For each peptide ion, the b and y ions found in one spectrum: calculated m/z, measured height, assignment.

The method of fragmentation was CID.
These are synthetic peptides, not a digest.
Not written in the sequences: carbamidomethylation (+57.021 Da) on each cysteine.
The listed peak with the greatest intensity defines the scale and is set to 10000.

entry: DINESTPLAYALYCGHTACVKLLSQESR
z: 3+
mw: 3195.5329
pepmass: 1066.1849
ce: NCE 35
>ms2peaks
• 472.204/400 "b4"
• 606.284/200 "y5"
• 610.327/100 "y10++"
• 660.284/100 "b6"
• 696.369/100 "y12++"
• 719.368/100 "y6"
• 793.409/400 "y14++"
• 832.452/200 "y7"
• 873.425/500 "y15++"
• 903.412/200 "b16++"
• 941.457/200 "b9"
• 954.956/800 "y16++"
• 960.547/200 "y8"
• 1011.498/900 "y17++"
• 1047.017/1100 "y18++"
• 1128.549/1700 "y19++"
• 1164.067/1100 "y20++"
• 1175.558/200 "b11"
• 1219.646/100 "y10"
• 1220.609/200 "y21++"
• 1239.593/200 "b22++"
• 1269.136/10000 "y22++"
• 1288.642/200 "b12"
• 1296.135/100 "b23++"
• 1319.659/2300 "y23++"
• 1363.175/2900 "y24++"
• 1427.697/800 "y25++"
• 1468.202/200 "b26++"
• 1484.718/800 "y26++"

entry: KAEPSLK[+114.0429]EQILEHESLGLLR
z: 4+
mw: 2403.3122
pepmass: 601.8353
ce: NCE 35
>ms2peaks
• 200.139/200 "b2"
• 213.621/200 "b4++"
• 286.200/200 "y5++"
• 288.203/500 "y2"
• 313.679/100 "b6++"
• 329.182/1700 "b3"
• 375.868/100 "b9+++"
• 389.556/100 "y10+++"
• 394.237/100 "y7++"
• 401.287/400 "y3"
• 426.235/600 "b4"
• 427.250/200 "y11+++"
• 434.748/800 "b7++"
• 458.309/2900 "y4"
• 462.767/1500 "y8++"
• 469.937/200 "y12+++"
• 499.269/700 "b8++"
• 513.267/900 "b5"
• 527.288/1200 "y9++"
• 539.958/1700 "b13+++"
• 563.299/1400 "b9++"
• 571.393/1300 "y5"
• 582.972/4299 "b14+++"
• 583.830/6401 "y10++"
• 593.664/4500 "y14+++"
• 611.983/500 "b15+++"
• 619.841/400 "b10++"
• 626.351/2900 "b6"
• 631.358/1600 "y15+++"
• 640.372/2800 "y11++"
• 649.678/300 "b16+++"
• 658.425/2200 "y6"
• 660.369/700 "y16+++"
• 668.685/400 "b17+++"
• 676.383/500 "b11++"
• 692.720/10000 "y17+++"
• 704.401/1801 "y12++"
• 706.379/300 "b18+++"
• 735.734/700 "y18+++"
• 740.904/400 "b12++"
• 744.074/300 "b19+++"
• 759.413/3701 "y19+++"
• 768.923/7998 "y13++"
• 787.467/1200 "y7"
• 809.433/600 "b13++"
• 868.489/400 "b7"
• 873.955/100 "b14++"
• 889.992/1500 "y14++"
• 917.471/300 "b15++"
• 924.526/400 "y8"
• 946.534/200 "y15++"
• 997.531/200 "b8"
• 1002.523/100 "b17++"
• 1038.576/400 "y17++"
• 1053.569/100 "y9"
• 1166.653/100 "y10"

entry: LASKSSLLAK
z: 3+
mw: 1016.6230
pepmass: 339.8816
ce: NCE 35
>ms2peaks
• 147.113/100 "y1"
• 166.121/100 "y3++"
• 185.128/1200 "b2"
• 200.631/200 "b4++"
• 218.150/300 "y2"
• 309.695/200 "y6++"
• 331.234/1600 "y3"
• 373.742/200 "y7++"
• 400.255/200 "b4"
• 417.258/10000 "y8++"
• 436.266/100 "b9++"
• 444.318/1300 "y4"
• 452.777/9199 "y9++"
• 531.350/200 "y5"
• 618.382/300 "y6"
• 687.404/100 "b7"

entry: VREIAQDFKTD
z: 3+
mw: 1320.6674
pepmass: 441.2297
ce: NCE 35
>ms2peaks
• 128.592/200 "b2++"
• 134.045/100 "y1"
• 235.092/400 "y2"
• 249.655/300 "b4++"
• 256.177/800 "b2"
• 285.174/2900 "b5++"
• 313.145/1500 "y5++"
• 349.203/8701 "b6++"
• 363.187/1600 "y3"
• 377.174/6499 "y6++"
• 385.219/400 "b3"
• 406.717/5200 "b7++"
• 412.693/1700 "y7++"
• 480.251/500 "b8++"
• 498.303/2800 "b4"
• 510.256/3701 "y4"
• 533.756/100 "y9++"
• 544.298/400 "b9++"
• 569.341/6001 "b5"
• 594.822/1700 "b10++"
• 611.807/200 "y10++"
• 625.283/10000 "y5"
• 697.399/600 "b6"
• 753.341/1400 "y6"
• 812.426/200 "b7"

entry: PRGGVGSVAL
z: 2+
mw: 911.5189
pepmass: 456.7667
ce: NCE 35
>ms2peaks
• 132.102/400 "y1"
• 203.139/3501 "y2"
• 254.161/300 "b2"
• 262.651/200 "b6++"
• 302.207/300 "y3"
• 306.167/300 "b7++"
• 355.701/4900 "b8++"
• 368.204/1400 "b4"
• 389.239/200 "y4"
• 391.219/10000 "b9++"
• 446.261/200 "y5"
• 467.272/800 "b5"
• 524.294/800 "b6"
• 611.326/1600 "b7"
• 659.372/200 "y8"
• 710.394/8398 "b8"
• 781.432/3000 "b9"

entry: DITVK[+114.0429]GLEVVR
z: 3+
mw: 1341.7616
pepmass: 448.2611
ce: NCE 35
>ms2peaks
• 175.119/200 "y1"
• 229.118/1500 "b2"
• 251.653/100 "y4++"
• 274.187/400 "y2"
• 308.195/300 "y5++"
• 330.166/400 "b3"
• 336.190/100 "b5++"
• 336.706/400 "y6++"
• 364.701/700 "b6++"
• 373.256/1100 "y3"
• 421.243/700 "b7++"
• 429.234/1400 "b4"
• 457.775/1400 "y7++"
• 485.764/800 "b8++"
• 502.298/1700 "y4"
• 507.309/800 "y8++"
• 535.298/200 "b9++"
• 557.833/10000 "y9++"
• 614.375/700 "y10++"
• 615.382/1000 "y5"
• 671.372/200 "b5"
• 672.404/500 "y6"
• 728.394/300 "b6"